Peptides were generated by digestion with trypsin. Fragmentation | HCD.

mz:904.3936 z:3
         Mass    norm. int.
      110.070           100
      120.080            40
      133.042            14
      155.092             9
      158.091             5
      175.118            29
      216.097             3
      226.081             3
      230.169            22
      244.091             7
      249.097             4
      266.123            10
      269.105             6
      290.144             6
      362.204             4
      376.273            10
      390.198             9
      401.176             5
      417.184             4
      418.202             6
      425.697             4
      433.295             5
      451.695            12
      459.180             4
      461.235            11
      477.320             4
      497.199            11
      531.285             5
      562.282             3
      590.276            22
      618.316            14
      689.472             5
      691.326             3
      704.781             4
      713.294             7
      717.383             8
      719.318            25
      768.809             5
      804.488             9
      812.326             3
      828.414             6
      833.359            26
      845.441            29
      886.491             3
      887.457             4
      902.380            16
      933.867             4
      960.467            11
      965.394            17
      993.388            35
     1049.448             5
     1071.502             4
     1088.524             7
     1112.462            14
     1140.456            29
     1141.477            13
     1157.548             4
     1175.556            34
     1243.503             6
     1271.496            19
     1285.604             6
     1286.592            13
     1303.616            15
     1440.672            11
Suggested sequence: (+229.16)-C(+57.02)AEENC(+57.02)FMHQSQDQVSLNER (0.99)
PTMs: a TMT 6/10/11-plex tag on the N-terminus, carbamidomethylation on C1 and carbamidomethylation on C6; Elemental formula: C106[13C]4H172N33[15N]O40S3; Precursor mass error: -5.4 ppm; Explained intensity: 83%; Bonds covered: 18 of 19; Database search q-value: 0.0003; Observed mass: 2710.159 Da; Order not shown by the fragments: N18-E19
Peaks accounted for:
175.118  y1+ +R
418.202  y3+ +NE
531.285  y4+ +L
618.316  y5+ +S
717.383  y6+ +V
845.441  y7+ +Q
960.467  y8+ +D
1088.524  y9+ +Q
1175.556  y10+ +S
1303.616  y11+ +Q
1440.672  y12+ +H
390.198  b1+ +(+229.16)-C(+57.02)
461.235  b2+ +A
590.276  b3+ +E
719.318  b4+ +E
833.359  b5+ +N
993.388  b6+ +C(+57.02)
1140.456  b7+ +F
1271.496  b8+ +M
704.781  b9++ +H
768.809  b10++ +Q
812.326  b11++ +S
933.867  b13++ +QD
158.091  y1-NH3+
401.176  y3-NH3+
828.414  y7-NH3+
1071.502  y9-NH3+
1157.548  y10-H2O+
1285.604  y11-H2O+
1286.592  y11-NH3+
362.204  a1+
562.282  a3+
691.326  a4+
965.394  a6+
1112.462  a7+
1243.503  a8+
216.097  internal QS
226.081  internal EN-H2O
244.091  internal EN
266.123  internal HQ
269.105  internal MH
459.180  internal QSQD
110.070  imm(H)
120.080  imm(F)
133.042  imm(C(cam))
230.169  cleaved tag